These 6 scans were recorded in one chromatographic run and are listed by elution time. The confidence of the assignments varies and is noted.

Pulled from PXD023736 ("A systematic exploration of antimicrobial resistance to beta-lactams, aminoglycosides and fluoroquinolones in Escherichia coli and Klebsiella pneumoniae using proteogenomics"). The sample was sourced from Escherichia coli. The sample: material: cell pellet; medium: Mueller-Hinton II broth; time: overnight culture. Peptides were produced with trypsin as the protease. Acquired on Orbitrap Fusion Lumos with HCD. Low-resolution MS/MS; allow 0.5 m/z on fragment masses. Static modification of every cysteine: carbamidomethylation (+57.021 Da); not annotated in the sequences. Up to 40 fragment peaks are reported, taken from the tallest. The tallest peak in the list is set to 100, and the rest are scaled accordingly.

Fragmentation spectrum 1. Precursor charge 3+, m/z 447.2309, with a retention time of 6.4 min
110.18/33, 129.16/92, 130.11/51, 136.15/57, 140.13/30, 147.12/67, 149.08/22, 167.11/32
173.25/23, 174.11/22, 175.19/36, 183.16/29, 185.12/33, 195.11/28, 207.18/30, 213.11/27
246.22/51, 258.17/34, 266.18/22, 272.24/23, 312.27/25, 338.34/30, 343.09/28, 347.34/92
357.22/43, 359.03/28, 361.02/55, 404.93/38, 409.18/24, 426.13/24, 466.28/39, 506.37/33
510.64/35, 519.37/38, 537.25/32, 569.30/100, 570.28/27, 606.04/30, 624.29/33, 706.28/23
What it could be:
  TRVPDM[Oxidation]SAYRK [high, 95%]
Calculated monoisotopic mass: 1338.6714 Da | Error: -0.4 ppm
Peak annotations:
110.18/33 [unknown], 129.16/92 [unknown], 130.11/51 [unknown], 136.15/57 [imm Y], 140.13/30 [unknown], 147.12/67 [y1], 149.08/22 [unknown], 167.11/32 [unknown]
173.25/23 [unknown], 174.11/22 [unknown], 175.19/36 [unknown], 183.16/29 [unknown], 185.12/33 [unknown], 195.11/28 [unknown], 207.18/30 [unknown], 213.11/27 [unknown]
246.22/51 [unknown], 258.17/34 [b2], 266.18/22 [unknown], 272.24/23 [unknown], 312.27/25 [unknown], 338.34/30 [unknown], 343.09/28 [unknown], 347.34/92 [unknown]
357.22/43 [b3], 359.03/28 [b6 2+], 361.02/55 [unknown], 404.93/38 [unknown], 409.18/24 [unknown], 426.13/24 [unknown], 466.28/39 [y3], 506.37/33 [unknown]
510.64/35 [unknown], 519.37/38 [b9 2+], 537.25/32 [y4], 569.30/100 [b5], 570.28/27 [b5 iso1], 606.04/30 [unknown], 624.29/33 [y5], 706.28/23 [unknown]

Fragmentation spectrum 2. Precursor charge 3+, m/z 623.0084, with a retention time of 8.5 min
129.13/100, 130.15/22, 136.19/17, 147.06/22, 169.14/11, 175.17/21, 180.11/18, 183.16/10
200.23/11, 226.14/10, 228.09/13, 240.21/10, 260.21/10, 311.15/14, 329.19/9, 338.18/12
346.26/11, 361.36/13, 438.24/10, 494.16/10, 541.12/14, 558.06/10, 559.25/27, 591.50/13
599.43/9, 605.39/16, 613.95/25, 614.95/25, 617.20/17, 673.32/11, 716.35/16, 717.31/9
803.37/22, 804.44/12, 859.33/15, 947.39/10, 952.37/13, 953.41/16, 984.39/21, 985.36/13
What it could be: unidentified

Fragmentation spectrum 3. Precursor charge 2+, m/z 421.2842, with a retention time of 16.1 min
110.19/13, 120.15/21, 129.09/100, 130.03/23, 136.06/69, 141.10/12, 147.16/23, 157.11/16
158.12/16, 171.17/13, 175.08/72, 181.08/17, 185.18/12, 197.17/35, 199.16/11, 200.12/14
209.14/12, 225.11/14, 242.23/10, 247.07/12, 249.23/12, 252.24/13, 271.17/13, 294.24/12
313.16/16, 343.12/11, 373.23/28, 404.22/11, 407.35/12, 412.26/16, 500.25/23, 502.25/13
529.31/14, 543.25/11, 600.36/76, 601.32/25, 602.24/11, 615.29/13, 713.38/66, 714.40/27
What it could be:
  KLAQLLR [high, 85%]
Calculated monoisotopic mass: 840.5545 Da | Error: -0.8 ppm
Peak annotations:
110.19/13 [unknown], 120.15/21 [unknown], 129.09/100 [unknown], 130.03/23 [unknown], 136.06/69 [unknown], 141.10/12 [unknown], 147.16/23 [unknown], 157.11/16 [y1-H2O]
158.12/16 [unknown], 171.17/13 [unknown], 175.08/72 [y1], 181.08/17 [unknown], 185.18/12 [unknown], 197.17/35 [unknown], 199.16/11 [unknown], 200.12/14 [unknown]
209.14/12 [unknown], 225.11/14 [b2-NH3], 242.23/10 [b2], 247.07/12 [unknown], 249.23/12 [unknown], 252.24/13 [unknown], 271.17/13 [y2-NH3], 294.24/12 [unknown]
313.16/16 [b3], 343.12/11 [unknown], 373.23/28 [unknown], 404.22/11 [unknown], 407.35/12 [unknown], 412.26/16 [parent-H2O 2+], 500.25/23 [unknown], 502.25/13 [unknown]
529.31/14 [y4], 543.25/11 [unknown], 600.36/76 [y5], 601.32/25 [y5 iso1], 602.24/11 [unknown], 615.29/13 [unknown], 713.38/66 [y6], 714.40/27 [y6 iso1]

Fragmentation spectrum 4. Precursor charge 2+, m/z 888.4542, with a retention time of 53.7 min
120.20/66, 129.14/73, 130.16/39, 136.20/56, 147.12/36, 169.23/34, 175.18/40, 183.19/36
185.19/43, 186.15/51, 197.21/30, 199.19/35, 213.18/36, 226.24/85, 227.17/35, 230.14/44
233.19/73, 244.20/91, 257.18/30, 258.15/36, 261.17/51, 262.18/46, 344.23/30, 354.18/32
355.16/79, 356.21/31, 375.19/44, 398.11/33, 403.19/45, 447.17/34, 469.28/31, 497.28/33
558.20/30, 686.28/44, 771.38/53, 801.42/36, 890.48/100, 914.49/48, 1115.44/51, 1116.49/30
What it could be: unassigned

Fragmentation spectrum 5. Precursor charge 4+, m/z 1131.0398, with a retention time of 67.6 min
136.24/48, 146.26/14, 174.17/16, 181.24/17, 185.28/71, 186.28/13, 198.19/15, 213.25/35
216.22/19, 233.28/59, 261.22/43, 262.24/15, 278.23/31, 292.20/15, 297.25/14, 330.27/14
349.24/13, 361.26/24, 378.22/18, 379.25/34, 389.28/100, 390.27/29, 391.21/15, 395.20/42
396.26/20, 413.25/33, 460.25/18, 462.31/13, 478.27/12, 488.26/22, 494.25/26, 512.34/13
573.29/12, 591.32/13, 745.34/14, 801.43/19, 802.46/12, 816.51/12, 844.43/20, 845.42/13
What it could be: no reliable match

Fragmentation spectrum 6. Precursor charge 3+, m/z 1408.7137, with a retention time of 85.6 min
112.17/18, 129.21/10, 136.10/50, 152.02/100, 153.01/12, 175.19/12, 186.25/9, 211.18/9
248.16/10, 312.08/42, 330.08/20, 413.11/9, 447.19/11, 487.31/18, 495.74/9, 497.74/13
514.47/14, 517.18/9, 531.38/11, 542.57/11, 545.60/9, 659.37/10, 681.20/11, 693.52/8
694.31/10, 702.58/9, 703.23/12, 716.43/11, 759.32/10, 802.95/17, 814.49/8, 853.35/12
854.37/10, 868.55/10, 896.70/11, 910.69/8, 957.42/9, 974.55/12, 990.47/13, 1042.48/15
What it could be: unidentified